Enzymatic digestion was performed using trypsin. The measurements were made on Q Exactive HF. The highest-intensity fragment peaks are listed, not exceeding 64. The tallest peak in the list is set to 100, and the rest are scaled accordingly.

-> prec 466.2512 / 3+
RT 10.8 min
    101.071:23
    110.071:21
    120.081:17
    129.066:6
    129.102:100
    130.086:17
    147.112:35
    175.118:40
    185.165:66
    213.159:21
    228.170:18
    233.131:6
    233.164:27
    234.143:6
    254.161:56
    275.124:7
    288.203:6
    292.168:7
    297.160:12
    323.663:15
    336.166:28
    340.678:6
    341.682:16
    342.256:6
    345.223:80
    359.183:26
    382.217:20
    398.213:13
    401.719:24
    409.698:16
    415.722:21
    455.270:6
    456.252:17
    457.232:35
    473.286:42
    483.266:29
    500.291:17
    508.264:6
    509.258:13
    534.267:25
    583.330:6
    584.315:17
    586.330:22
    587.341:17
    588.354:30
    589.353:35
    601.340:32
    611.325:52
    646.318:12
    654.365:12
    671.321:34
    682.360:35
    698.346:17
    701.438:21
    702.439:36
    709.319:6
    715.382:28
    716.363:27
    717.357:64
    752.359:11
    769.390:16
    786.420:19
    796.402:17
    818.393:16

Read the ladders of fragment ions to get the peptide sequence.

The precursor has m/z 466.2512 and charge 3+, which gives a neutral mass of 1395.732 Da.

y-ion series, C-terminus onward, starting at 19.018 (water plus a proton):
y1 175.118: +156.100 = R
y2 288.203: +113.085 = L/I
y3 345.223: +57.020 = G
y4 473.286: +128.063 = Q
y5 601.340: +128.054 = Q
y6 715.382: +114.042 = N
y7 786.420: +71.038 = A
What is left from the last y ion to MH+: 610.32 = unidentified residues

b series, reading in from the N-terminus, initial value a proton (1.007):
b2 254.161: +253.154 = a gap that could be P + R
b3 382.217: +128.056 = Q
b4 483.266: +101.049 = T
b5 611.325: +128.059 = Q
b6 682.360: +71.035 = A
b7 796.402: +114.042 = N

So far the sequence reads [gap 253.154]QTQANQQGLR, with masses in place of the unread parts. L = Leu or Ile.

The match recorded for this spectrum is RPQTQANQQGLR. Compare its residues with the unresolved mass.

253.154: RP, 253.154 by calculation
Its calculated mass is 1395.733 Da, and the precursor gives 1395.732.

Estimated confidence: 0.99
Peak identities: 175.118 (y1) | 288.203 (y2) | 345.223 (y3) | 473.286 (y4) | 601.340 (y5) | 715.382 (y6) | 786.420 (y7) | 508.264 (y9++) | 254.161 (b2) | 382.217 (b3) | 483.266 (b4) | 611.325 (b5) | 682.360 (b6) | 341.682 (b6++) | 796.402 (b7) | 455.270 (y4-H2O) | 456.252 (y4-NH3) | 584.315 (y5-NH3) | 769.390 (y7-NH3) | 233.131 (b4-H2O++) | 297.160 (b5-H2O++) | 583.330 (a5) | 654.365 (a6) | 101.071 (imm(Q))